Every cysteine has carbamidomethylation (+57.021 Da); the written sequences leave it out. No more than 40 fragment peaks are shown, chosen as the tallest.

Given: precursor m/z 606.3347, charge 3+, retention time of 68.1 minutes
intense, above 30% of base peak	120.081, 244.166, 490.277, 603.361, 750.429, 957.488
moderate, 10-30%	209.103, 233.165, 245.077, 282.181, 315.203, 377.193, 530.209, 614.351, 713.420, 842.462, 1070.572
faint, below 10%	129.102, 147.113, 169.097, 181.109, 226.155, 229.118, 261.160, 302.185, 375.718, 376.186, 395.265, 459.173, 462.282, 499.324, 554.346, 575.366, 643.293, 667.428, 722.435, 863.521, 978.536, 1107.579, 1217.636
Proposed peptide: RVVAQLLTLM(+15.99)DGLESR
Chance of being right: 60%
Lower-ranked matches: none
Precursor neutral mass: 1815.982 Da
Peak annotations:
b2-NH3^2: 120.08
b6: 667.43
b5: 554.35

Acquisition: Experimental condition: organism: Metallosphaera javensis; material: whole cells; treatment: none (host monoculture). Cleavage enzyme: trypsin. MS2 spectra: HCD, acquired on Orbitrap Exploris 480.